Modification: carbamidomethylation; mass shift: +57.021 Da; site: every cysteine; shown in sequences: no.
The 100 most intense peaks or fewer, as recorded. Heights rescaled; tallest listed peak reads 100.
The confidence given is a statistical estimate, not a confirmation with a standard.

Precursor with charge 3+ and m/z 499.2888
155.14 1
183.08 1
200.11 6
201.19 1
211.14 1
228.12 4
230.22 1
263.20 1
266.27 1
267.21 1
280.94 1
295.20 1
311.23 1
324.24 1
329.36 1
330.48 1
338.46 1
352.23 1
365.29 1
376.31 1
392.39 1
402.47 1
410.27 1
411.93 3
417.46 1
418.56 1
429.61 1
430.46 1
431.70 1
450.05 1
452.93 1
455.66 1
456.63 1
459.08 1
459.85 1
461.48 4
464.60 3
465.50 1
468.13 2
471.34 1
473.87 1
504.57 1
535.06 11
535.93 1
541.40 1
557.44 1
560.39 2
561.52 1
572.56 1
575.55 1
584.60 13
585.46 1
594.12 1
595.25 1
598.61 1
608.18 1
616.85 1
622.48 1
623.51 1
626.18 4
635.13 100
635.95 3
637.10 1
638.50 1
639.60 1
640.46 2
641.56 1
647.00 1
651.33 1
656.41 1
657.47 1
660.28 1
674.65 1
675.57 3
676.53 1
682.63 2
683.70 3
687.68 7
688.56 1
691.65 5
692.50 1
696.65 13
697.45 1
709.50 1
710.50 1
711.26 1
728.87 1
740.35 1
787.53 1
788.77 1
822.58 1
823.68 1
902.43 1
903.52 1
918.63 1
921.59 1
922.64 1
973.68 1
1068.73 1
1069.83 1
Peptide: NLTVFVFDAITKK
Match probability: 99%
Modifications: none | Molecular formula: C71H114N16O19 | Explained intensity: 64% | Protein match: P110 membrane protein (p110, Q600G1) | Species: Mesomycoplasma hyopneumoniae | Neutral mass: 1494.845 Da | Order not fixed by the main ion series: F5-V6, F7-D8, A9-K13
Fragment annotation:
m/z 200.11: a2
m/z 228.12: b2
m/z 411.93: y7 2+
m/z 535.06: y9 2+
m/z 560.39: y5
m/z 561.52: y5 iso1
m/z 584.60: y10 2+
m/z 635.13: y11 2+
m/z 691.65: y12 2+

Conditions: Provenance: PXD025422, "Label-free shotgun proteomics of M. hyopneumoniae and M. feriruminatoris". Species in the dataset: Mesomycoplasma hyopneumoniae 232 and Mycoplasma feriruminatoris. Sample conditions: strain: 232; material: cells; medium: Hayflick medium without glucose with 0.5% sodium pyruvate; time: 48 h growth. The peptides come from proteins digested with trypsin. Fragment spectra were generated by CID and measured on LTQ Orbitrap Velos. Low-resolution MS/MS; allow 0.5 m/z on fragment masses.